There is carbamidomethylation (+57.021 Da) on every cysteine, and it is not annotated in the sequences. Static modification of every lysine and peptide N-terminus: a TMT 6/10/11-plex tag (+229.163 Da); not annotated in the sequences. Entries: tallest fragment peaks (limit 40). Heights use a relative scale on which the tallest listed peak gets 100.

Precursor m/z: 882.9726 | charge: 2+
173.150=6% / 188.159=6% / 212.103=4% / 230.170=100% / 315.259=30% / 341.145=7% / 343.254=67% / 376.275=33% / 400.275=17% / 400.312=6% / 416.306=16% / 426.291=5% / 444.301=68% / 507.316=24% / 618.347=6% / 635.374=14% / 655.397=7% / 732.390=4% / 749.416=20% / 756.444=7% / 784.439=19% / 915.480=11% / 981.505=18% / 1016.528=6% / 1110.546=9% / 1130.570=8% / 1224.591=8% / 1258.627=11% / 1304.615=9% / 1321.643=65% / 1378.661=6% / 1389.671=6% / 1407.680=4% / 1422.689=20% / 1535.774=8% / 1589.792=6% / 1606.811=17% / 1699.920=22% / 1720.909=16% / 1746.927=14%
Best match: LTPNEMTNQMK (confidence 99%)
Modifications: only the fixed ones
Elemental formula: C69[13C]8H131N17[15N]2O23S2
Calculated mass: 1763.9316 Da
Precursor error: -0.5 ppm
Matched intensity: 83%
Ions assigned:
- 212.10: internal PN
- 230.17: intact tag
- 315.26: a1
- 341.15: internal PNE
- 343.25: b1
- 376.28: y1
- 416.31: a2
- 426.29: b2-H2O
- 444.30: b2
- 507.32: y2
- 618.35: y3-NH3
- 635.37: y3
- 655.40: b4
- 732.39: y4-NH3
- 749.42: y4
- 756.44: a5
- 784.44: b5
- 915.48: b6
- 981.51: y6
- 1016.53: b7
- 1110.55: y7
- 1130.57: b8
- 1224.59: y8
- 1258.63: b9
- 1304.62: y9-NH3
- 1321.64: y9
- 1389.67: b10
- 1422.69: y10

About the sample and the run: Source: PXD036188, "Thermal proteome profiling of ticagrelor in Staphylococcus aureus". The material is from Staphylococcus aureus. Conditions of this sample: tmt mix: ticagrelor doses and temperatures (2D thermal proteome profiling). Proteolysis: trypsin. Acquisition instrument: Q Exactive.